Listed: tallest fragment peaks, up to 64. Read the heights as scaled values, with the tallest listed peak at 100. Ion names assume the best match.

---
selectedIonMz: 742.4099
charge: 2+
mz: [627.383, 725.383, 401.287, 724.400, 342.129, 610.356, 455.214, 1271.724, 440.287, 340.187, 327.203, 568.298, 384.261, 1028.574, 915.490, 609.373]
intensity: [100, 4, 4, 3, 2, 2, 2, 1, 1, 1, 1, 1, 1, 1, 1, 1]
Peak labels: y8+ 915.490 | y9+ 1028.574
Best candidate: VNELLKDETVAPR (about even, 60%)

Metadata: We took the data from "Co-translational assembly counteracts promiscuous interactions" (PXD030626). Sample source (organism): Saccharomyces cerevisiae. Conditions of this sample: material: affinity pull-down eluate. Enzyme: trypsin. Spectra from Orbitrap Fusion Lumos. Note that fragments of known charge are reported as if singly charged.